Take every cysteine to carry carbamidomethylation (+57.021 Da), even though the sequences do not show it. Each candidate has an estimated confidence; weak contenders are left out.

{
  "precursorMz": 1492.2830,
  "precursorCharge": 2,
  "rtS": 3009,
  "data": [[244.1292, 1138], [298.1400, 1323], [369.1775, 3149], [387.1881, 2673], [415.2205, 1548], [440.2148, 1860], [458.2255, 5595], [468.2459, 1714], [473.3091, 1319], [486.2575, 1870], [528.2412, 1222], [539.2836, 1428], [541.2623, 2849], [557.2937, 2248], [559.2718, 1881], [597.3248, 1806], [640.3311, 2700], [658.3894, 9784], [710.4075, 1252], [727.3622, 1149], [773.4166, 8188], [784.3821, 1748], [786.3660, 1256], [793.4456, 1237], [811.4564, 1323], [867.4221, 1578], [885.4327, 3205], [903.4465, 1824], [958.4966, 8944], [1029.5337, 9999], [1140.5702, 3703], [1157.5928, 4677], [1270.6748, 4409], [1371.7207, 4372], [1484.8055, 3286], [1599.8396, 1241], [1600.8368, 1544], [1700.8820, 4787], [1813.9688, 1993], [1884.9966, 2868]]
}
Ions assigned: {"y10": 1029.5337, "y6": 658.3894, "y9": 958.4966, "y7": 773.4166, "y16": 1700.8820, "y11": 1157.5928, "y12": 1270.6748, "y13": 1371.7207, "y11-NH3": 1140.5702, "y14": 1484.8055, "b10-H2O": 885.4327, "y18": 1884.9966, "b7-H2O": 640.3311, "DVTA internal": 387.1881, "b6": 557.2937, "y17": 1813.9688, "b5": 486.2575, "b10": 903.4465, "PVAITD internal": 597.3248, "b9-H2O": 784.3821, "b5-H2O": 468.2459, "b4": 415.2205, "y15 iso1": 1600.8368, "b6-H2O": 539.2836, "y4": 473.3091, "y15": 1599.8396, "b8-H2O": 727.3622, "TAA internal": 244.1292}
Ranking:
1. VDVTAATSGTPVAITDLTLQAGQN(deam)GQQVVK - near certain
Modified residues: deamidation on N24
Calculated monoisotopic mass: 2982.5510 Da

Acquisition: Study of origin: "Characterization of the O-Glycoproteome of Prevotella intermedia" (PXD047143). This one is from Prevotella intermedia ATCC 25611 = DSM 20706. Experimental condition: strain: ATCC 25611. Proteins were proteolysed with trypsin. MS/MS acquired on Orbitrap Fusion Lumos.